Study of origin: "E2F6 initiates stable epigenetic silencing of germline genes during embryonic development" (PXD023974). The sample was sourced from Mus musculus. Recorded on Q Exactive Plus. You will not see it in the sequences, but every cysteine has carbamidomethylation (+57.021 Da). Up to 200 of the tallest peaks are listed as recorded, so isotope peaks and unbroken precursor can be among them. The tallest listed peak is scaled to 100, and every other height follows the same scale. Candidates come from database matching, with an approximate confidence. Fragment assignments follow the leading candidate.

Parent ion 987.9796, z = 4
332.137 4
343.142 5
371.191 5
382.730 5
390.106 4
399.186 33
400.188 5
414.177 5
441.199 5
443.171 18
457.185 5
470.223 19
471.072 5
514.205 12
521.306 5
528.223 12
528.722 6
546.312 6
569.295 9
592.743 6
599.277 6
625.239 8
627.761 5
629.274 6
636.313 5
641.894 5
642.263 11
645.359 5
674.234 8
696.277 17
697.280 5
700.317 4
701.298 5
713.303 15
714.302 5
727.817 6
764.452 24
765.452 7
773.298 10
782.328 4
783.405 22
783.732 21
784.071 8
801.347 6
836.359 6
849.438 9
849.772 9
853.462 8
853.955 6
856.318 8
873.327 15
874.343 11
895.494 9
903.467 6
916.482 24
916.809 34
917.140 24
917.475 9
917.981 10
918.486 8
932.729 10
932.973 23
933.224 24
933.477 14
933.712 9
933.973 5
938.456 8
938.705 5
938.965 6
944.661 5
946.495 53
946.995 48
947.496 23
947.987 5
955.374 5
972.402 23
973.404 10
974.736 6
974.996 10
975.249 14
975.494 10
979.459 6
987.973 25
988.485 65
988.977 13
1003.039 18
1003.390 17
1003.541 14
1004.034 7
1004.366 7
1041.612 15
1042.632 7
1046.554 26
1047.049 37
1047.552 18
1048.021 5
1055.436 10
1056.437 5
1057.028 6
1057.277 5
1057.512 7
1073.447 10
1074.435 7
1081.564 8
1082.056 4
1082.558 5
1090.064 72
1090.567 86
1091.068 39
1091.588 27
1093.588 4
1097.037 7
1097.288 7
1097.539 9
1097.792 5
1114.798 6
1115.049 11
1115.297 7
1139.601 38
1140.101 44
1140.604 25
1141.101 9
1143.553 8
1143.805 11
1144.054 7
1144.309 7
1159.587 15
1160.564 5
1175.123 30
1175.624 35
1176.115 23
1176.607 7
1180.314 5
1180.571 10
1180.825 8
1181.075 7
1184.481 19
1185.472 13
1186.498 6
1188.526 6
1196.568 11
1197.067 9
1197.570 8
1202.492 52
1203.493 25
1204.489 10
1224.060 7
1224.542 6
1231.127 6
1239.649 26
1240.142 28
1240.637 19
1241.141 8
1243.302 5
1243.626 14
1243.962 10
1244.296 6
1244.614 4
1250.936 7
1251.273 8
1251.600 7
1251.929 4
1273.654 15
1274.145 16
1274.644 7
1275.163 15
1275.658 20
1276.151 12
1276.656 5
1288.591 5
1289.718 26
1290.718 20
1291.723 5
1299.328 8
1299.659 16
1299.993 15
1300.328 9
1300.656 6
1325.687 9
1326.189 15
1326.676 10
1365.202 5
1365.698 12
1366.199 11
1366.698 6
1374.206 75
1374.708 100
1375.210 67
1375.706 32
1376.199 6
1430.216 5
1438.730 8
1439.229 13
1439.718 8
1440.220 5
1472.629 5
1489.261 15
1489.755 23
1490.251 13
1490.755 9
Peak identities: 764.452 is y6, 382.730 is y6(2+), 895.494 is y7, 546.312 is y9(2+), 1289.718 is y11, 645.359 is y11(2+), 853.462 is y15(2+), 946.495 is y17(2+), 1003.039 is y18(2+), 1046.554 is y19(2+), 1090.064 is y20(2+), 1139.601 is y21(2+), 1175.123 is y22(2+), 1239.649 is y23(2+), 1325.687 is y25(2+), 1374.206 is y26(2+), 916.482 is y26(3+), 1438.730 is y27(2+), 1489.261 is y28(2+), 457.185 is b4, 514.205 is b5, 642.263 is b6, 713.303 is b7, 873.327 is b8, 972.402 is b9, 1073.447 is b10, 1202.492 is b11, 1081.564 is y20-NH3(2+), 1231.127 is y23-NH3(2+), 1365.202 is y26-H2O(2+), 1365.698 is y26-NH3(2+), 1430.216 is y27-NH3(2+), 625.239 is b6-NH3, 696.277 is b7-NH3, 856.318 is b8-NH3, 955.374 is b9-NH3, 1055.436 is b10-H2O, 1184.481 is b11-H2O, 987.973 is precursor(4+), 371.191 is internal AEAV, 399.186 is internal EPTA, 443.171 is internal PCGQ, 470.223 is internal PTAEA, 569.295 is internal PTAEAV, 674.234 is internal PCGQAC, 400.188 is internal EPTA isotope, 697.280 is b7-NH3 isotope, 714.302 is b7 isotope, 765.452 is y6 isotope, 853.955 is y15(2+) isotope, 874.343 is b8 isotope, 916.809 is y26(3+) isotope, 917.140 is y26(3+) 2nd isotope, 917.475 is y26(3+) 3rd isotope, 946.995 is y17(2+) isotope, 947.496 is y17(2+) 2nd isotope, 947.987 is y17(2+) 3rd isotope, 973.404 is b9 isotope, 1003.541 is y18(2+) isotope, 1004.034 is y18(2+) 2nd isotope, 1047.049 is y19(2+) isotope, 1047.552 is y19(2+) 2nd isotope, 1056.437 is b10-H2O isotope, 1074.435 is b10 isotope, 1082.056 is y20-NH3(2+) isotope, 1082.558 is y20-NH3(2+) 2nd isotope, 1090.567 is y20(2+) isotope, 1091.068 is y20(2+) 2nd isotope, 1091.588 is y20(2+) 3rd isotope, 1140.101 is y21(2+) isotope, 1140.604 is y21(2+) 2nd isotope, 1141.101 is y21(2+) 3rd isotope, 1175.624 is y22(2+) isotope, 1176.115 is y22(2+) 2nd isotope, 1176.607 is y22(2+) 3rd isotope, 1185.472 is b11-H2O isotope, 1203.493 is b11 isotope, 1204.489 is b11 2nd isotope, 1240.142 is y23(2+) isotope, 1240.637 is y23(2+) 2nd isotope, 1241.141 is y23(2+) 3rd isotope, 1290.718 is y11 isotope, 1291.723 is y11 2nd isotope, 1326.189 is y25(2+) isotope, 1326.676 is y25(2+) 2nd isotope, 1366.199 is y26-NH3(2+) isotope, 1366.698 is y26-NH3(2+) 2nd isotope, 1374.708 is y26(2+) isotope, 1375.210 is y26(2+) 2nd isotope, 1375.706 is y26(2+) 3rd isotope, 1439.229 is y27(2+) isotope, 1439.718 is y27(2+) 2nd isotope, 1440.220 is y27(2+) 3rd isotope, 1489.755 is y28(2+) isotope, 1490.251 is y28(2+) 2nd isotope, 1490.755 is y28(2+) 3rd isotope
Best hit: QAPCGQACVTEPTAEAVSSIGENSSKPTPVMPIHNKR - 99%
Molecular formula: C164H270N50O57S3; Precursor error: -0.9 ppm; Intensity explained: 67%